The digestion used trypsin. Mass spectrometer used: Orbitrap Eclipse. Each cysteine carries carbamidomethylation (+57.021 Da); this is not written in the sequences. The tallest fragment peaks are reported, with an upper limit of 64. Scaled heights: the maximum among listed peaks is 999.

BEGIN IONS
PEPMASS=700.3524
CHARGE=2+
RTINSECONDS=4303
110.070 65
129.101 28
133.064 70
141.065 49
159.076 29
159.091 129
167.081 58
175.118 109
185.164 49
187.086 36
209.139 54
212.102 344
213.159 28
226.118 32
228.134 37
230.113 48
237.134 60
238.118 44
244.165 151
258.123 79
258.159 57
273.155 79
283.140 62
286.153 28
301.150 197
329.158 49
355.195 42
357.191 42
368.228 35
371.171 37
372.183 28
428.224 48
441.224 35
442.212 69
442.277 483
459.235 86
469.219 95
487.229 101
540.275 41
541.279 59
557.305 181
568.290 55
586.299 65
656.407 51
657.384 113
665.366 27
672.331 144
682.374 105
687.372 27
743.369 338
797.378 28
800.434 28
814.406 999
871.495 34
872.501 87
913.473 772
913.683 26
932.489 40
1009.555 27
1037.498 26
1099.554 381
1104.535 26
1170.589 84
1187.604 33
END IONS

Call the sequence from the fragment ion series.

Charge 2+ and m/z 700.3524 put the neutral mass of the precursor at 1398.690 Da.

Here is the y series, read from the C-terminus and starting from water plus a proton (19.018):
y1 175.118: +156.100 = R
y? 442.277: +267.159 = a gap that this step does not resolve
y? 557.305: +115.028 = D
y? 672.331: +115.026 = D
y? 743.369: +71.038 = A
y? 814.406: +71.037 = A
y? 913.473: +99.067 = V
y? 1099.554: +186.081 = W
y? 1170.589: +71.035 = A
Delta mass, final y ion to intact peptide (MH+): 229.11 = possibly Q + T

With a proton (1.007) as the starting point, the b ladder from the N-terminus reads:
b2 159.076: +158.069 = possibly A + S, or G + T
b3 230.113: +71.037 = A
b4 301.150: +71.037 = A
b5 487.229: +186.079 = W
b6 586.299: +99.070 = V

These steps get as far as [gap 158.069]AAWVAADD[gap 267.159]R, leaving the gaps open.

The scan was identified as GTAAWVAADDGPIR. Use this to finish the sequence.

GT weighs 158.069, for the gap of 158.069.
GPI weighs 267.158, for the gap of 267.159.
Peptide mass: 1398.689 Da (calculated).

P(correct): 0.99
Peak identities: 175.118: y1 +R, 442.277: y4 +GPI, 557.305: y5 +D, 672.331: y6 +D, 743.369: y7 +A, 372.183: y7^2, 814.406: y8 +A, 913.473: y9 +V, 1099.554: y10 +W, 1170.589: y11 +A, 159.076: b2 +GT, 230.113: b3 +A, 301.150: b4 +A, 487.229: b5 +W, 586.299: b6 +V, 368.228: y3-17, 540.275: y5-17, 797.378: y8-17, 541.279: y10-18^2, 141.065: b2-18, 212.102: b3-18, 283.140: b4-18, 469.219: b5-18, 568.290: b6-18, 273.155: a4, 459.235: a5, 258.123: internal-AW, 258.159: internal-WV-28, 286.153: internal-WV, 329.158: internal-AAW, 357.191: internal-AWV, 159.091: imm. W